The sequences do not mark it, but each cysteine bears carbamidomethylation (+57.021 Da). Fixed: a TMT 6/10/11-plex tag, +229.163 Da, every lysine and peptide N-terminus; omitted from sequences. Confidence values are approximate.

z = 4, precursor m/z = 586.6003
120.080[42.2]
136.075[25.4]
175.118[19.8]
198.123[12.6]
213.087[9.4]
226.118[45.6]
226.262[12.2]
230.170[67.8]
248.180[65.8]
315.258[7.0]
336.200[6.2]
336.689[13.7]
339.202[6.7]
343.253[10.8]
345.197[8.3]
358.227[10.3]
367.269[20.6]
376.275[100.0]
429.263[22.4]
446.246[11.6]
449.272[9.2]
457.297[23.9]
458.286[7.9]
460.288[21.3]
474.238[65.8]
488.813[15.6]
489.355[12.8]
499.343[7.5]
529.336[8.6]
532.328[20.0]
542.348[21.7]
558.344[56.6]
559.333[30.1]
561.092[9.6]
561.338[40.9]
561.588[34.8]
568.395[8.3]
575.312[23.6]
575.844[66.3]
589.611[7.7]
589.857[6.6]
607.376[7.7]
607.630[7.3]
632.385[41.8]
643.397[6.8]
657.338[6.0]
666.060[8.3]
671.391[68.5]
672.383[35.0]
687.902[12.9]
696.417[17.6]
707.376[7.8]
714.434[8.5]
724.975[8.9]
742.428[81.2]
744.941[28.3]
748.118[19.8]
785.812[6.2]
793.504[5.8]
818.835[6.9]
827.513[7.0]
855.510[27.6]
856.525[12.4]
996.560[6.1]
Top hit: QALEALPQLSSGADKK
Confidence: confident, 99%
Modifications: only the fixed ones
Mass error: -2.4 ppm
Intensity explained: 49%
Backbone bonds with an ion: 13 of 15
Protein match: Exocyst complex component 2 (EXOC2, Q96KP1)
Residues: 879-894
Precursor neutral mass: 2342.372 Da
Labelled peaks:
m/z 198.123: internal PQ-CO
m/z 226.118: internal PQ
m/z 230.170: intact tag
m/z 339.202: internal LPQ
m/z 358.227: b1
m/z 367.269: y2^2
m/z 376.275: y1
m/z 429.263: b2
m/z 488.813: y5^2
m/z 532.328: y6^2
m/z 542.348: b3
m/z 575.844: y7^2
m/z 632.385: y8^2
m/z 643.397: a4
m/z 671.391: b4
m/z 687.902: y9-NH3^2
m/z 696.417: y9^2
m/z 714.434: a5
m/z 742.428: b5
m/z 744.941: y10^2
m/z 827.513: a6
m/z 855.510: b6

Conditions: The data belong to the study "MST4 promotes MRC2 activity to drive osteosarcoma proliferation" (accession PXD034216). The sample was obtained from Homo sapiens. Proteolysis: trypsin. The peptide ions were fragmented by HCD; the mass spectrometer was Orbitrap Fusion.